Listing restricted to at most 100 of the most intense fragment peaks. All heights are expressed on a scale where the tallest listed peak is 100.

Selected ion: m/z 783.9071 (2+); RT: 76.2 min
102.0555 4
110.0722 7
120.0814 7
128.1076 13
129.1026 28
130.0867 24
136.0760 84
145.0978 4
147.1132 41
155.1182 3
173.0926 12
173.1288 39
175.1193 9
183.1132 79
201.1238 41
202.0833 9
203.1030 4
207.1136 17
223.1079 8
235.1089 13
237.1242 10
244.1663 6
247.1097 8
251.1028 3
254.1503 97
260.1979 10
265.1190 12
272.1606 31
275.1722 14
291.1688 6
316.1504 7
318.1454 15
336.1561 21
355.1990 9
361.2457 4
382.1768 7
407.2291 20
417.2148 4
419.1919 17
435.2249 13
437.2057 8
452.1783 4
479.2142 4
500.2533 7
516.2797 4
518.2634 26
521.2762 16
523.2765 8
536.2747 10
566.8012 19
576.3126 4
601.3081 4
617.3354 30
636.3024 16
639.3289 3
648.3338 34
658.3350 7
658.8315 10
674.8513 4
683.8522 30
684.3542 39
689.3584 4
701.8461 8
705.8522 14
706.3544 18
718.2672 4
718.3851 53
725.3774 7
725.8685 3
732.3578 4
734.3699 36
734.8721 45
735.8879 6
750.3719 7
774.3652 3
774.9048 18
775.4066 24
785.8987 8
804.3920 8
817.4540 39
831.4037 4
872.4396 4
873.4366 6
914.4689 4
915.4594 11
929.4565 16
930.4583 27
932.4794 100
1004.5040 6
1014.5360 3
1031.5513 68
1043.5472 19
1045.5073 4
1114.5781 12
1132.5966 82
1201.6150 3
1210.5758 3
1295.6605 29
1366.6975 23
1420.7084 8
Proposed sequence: VTAYTVDVTGREGAK (0.99)
Modified residues: none
Molecular formula: C67H111N19O24
Calculated monoisotopic mass: 1565.8049 Da
Error: -3.4 ppm
Matched intensity: 80%
Bond coverage: 11 of 14
Protein: Neuroblast differentiation-associated protein AHNAK (AHNAK, Q09666)
Location: 157-171
Protein's organism: Homo sapiens
Order not shown by the fragments: G10-E12, G13-A14
Identified fragments:
- y9, 932.4794
- b3-H2O, 254.1503
- immonium Y, 136.0760
- y11, 1132.5966
- b2-H2O, 183.1132
- y10, 1031.5513
- y7, 718.3851
- y14++ 13C, 734.8721
- b2, 201.1238
- y1, 147.1132
- a2, 173.1288
- y8, 817.4540
- y13++ 13C, 684.3542
- y14++, 734.3699
- y12++, 648.3338
- b3, 272.1606
- y13++, 683.8522
- y6, 617.3354
- y12, 1295.6605
- y1-H2O, 129.1026
- b5-H2O, 518.2634
- y1-NH3, 130.0867
- precursor-H2O++ 13C, 775.4066
- y13, 1366.6975
- internal TAY, 336.1561
- a4, 407.2291
- y11++, 566.8012
- precursor-H2O++, 774.9048
- internal AY-CO, 207.1136
- internal TAY-H2O, 318.1454
- y3, 275.1722
- b4, 435.2249
- internal AY, 235.1089
- y11-H2O, 1114.5781
- internal YT, 265.1190
- internal TA, 173.0926
- y9-NH3, 915.4594
- b5, 536.2747
- internal YT-CO, 237.1242
- b14, 1420.7084
- internal YT-H2O, 247.1097
- internal TAYT, 437.2057
- b14-H2O++, 701.8461
- b7, 750.3719
- internal TVD, 316.1504
- y14-H2O++, 725.3774
- a3, 244.1663
- y9-H2O, 914.4689
- b7-H2O, 732.3578
- internal YTVD, 479.2142
- b4-H2O, 417.2148
- internal TA-CO, 145.0978
- y10++, 516.2797
- y13-H2O++, 674.8513
- immonium E, 102.0555
- y12-H2O++, 639.3289
- y14-NH3++, 725.8685

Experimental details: The sample was sourced from Homo sapiens. Recorded for this sample: material: cells; extract: HLA class I bound peptides (immunoprecipitation); fraction: SCX fraction 1. Fragmentation: HCD.